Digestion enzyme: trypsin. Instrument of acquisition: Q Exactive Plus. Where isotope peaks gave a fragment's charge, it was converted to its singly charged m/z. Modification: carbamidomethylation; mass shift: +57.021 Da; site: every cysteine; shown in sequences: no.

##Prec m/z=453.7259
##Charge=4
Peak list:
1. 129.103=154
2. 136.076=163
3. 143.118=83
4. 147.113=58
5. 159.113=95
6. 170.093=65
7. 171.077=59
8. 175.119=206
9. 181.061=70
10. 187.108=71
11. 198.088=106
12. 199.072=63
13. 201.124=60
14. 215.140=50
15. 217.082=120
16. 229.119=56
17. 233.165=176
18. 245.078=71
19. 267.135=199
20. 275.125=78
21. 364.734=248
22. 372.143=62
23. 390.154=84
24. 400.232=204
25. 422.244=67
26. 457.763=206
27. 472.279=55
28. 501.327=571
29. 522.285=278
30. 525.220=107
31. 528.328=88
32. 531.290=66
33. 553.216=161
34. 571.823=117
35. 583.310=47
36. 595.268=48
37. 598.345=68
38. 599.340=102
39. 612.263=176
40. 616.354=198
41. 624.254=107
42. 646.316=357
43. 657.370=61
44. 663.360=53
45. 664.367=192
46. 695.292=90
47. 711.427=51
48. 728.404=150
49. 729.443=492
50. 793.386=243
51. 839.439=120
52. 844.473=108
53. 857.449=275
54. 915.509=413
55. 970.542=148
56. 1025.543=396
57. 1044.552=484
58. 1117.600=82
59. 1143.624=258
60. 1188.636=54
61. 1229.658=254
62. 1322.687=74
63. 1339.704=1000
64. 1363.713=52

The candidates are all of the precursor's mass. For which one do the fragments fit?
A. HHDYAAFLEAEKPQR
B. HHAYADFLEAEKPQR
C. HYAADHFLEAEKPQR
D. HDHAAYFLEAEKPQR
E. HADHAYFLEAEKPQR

Option A.

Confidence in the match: confident
Interpreted peaks: 175.119 y1, 400.232 y3, 528.328 y4, 657.370 y5, 728.404 y6, 857.449 y7, 970.542 y8, 1117.600 y9, 1188.636 y10, 275.125 b2, 390.154 b3, 553.216 b4, 624.254 b5, 695.292 b6, 839.439 y7-H2O, 372.143 b3-H2O, 525.220 a4, 136.076 imm. Y